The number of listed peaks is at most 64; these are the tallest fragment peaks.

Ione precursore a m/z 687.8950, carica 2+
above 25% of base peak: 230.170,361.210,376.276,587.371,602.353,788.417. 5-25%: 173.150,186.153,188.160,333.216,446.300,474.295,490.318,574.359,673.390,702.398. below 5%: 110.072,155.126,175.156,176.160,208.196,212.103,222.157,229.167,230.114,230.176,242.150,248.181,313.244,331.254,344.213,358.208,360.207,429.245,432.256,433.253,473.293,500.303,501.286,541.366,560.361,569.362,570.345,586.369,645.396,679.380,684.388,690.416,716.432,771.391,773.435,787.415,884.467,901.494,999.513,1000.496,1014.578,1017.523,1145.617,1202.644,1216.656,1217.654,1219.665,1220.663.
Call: [+229.1629]-MLQADPNK[+229.1629]
Est. probability: 0.99
Modified residues: a TMT 6/10/11-plex tag on the N-terminus and a TMT 6/10/11-plex tag on K8 | Formula: C54[13C]8H105N13[15N]2O17S | Monoisotopic mass: 1373.7743 Da | Share of listed intensity explained: 84% | Backbone bonds with an ion: 7 of 7 | Species: Homo sapiens | Stretches of unproven order: none
Labelled peaks: y1+ at 376.276 | y2+ at 490.318 | y3+ at 587.371 | y4+ at 702.398 | y5+ at 773.435 | y6+ at 901.494 | y7+ at 1014.578 | b1+ at 361.210 | b2+ at 474.295 | b3+ at 602.353 | b4+ at 673.390 | b5+ at 788.417 | b7+ at 999.513 | y2-NH3+ at 473.293 | y3-H2O+ at 569.362 | y3-NH3+ at 570.345 | y4-H2O+ at 684.388 | y6-NH3+ at 884.467 | b5-NH3+ at 771.391 | a1+ at 333.216 | a2+ at 446.300 | a3+ at 574.359 | a4+ at 645.396 | precursor-NH3++ at 679.380 | int. PN at 212.103 | int. LQ at 242.150 | tag ion at 230.170

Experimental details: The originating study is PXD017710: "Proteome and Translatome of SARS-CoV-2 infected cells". The sample was sourced from Homo sapiens. Protease: trypsin. Precursors were fragmented using HCD; instrument: Q Exactive HF.